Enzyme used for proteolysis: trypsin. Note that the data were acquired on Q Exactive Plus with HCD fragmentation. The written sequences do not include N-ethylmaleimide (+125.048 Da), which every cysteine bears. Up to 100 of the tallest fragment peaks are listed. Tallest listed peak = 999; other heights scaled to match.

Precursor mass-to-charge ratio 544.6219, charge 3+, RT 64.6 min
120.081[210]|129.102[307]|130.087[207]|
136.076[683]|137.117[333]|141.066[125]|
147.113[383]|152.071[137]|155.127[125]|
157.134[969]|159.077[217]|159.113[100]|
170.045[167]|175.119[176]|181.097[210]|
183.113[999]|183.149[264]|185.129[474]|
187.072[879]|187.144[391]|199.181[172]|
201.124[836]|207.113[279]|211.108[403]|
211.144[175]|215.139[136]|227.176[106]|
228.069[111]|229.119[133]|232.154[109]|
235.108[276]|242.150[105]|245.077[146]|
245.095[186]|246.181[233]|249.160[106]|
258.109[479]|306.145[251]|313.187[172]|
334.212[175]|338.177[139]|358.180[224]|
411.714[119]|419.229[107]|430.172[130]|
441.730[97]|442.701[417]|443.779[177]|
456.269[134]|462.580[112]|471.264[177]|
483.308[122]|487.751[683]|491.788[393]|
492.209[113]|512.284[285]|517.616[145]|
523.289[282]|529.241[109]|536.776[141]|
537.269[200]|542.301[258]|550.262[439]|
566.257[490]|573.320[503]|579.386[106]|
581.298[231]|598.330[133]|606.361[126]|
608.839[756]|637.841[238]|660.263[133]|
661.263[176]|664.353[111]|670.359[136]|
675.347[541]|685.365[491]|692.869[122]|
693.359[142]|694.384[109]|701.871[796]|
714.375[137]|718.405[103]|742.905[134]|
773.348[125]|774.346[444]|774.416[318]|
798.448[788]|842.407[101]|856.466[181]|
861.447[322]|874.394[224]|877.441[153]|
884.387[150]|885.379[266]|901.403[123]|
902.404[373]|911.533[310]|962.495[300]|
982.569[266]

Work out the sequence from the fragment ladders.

Precursor record: m/z 544.6219 | charge 3+ | neutral mass 1630.844 Da.

The y series goes from the C-terminus, and its starting value is water plus a proton (19.018):
y1 147.113: +128.095 = K
y2 246.181: +99.068 = V
y4 512.284: +266.103 = a gap that fits E + H (order open)
y5 675.347: +163.063 = Y
y6 774.416: +99.069 = V
y7 861.447: +87.031 = S
y8 962.495: +101.048 = T
Delta (MH+ - last y): 669.36 = a gap of unknown composition

b ladder as read from the N-terminus, with a proton (1.007) as the base:
b2 245.095: +244.088 = a gap that fits D + E, or M(+15.99) + P (order open)
b3 358.180: +113.085 = L/I
b4 471.264: +113.084 = L/I
b5 542.301: +71.037 = A
b6 670.359: +128.058 = Q

That gives [244.088 Da]LLAQTSVY[266.103 Da]VK; these steps do not settle the rest. Each L may be isoleucine.

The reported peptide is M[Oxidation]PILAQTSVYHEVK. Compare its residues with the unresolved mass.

244.088: M[Oxidation]P, 244.088 by calculation
266.103: HE, 266.102 by calculation
The whole peptide comes to 1630.839 Da, against 1630.844 measured.

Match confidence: 99%
Peak annotations: y1-H2O at 129.102, y1-NH3 at 130.087, Y immonium at 136.076, y1 at 147.113, b2-CH4SO at 181.097, b2 at 245.095, y2 at 246.181, int LAQ at 313.187, y5²⁺ at 338.177, b3 at 358.180, int YHE at 430.172, b4 at 471.264, y4 at 512.284, p-CH4SO³⁺ at 523.289, int VYHE at 529.241, y9-H2O²⁺ at 536.776, y9-NH3²⁺ at 537.269, b5 at 542.301, y10²⁺ at 581.298, b6-CH4SO at 606.361, y11²⁺ at 637.841, b6 at 670.359, y5 at 675.347, y12²⁺ at 694.384, y13²⁺ at 742.905, y6 at 774.416, y7 at 861.447, y8 at 962.495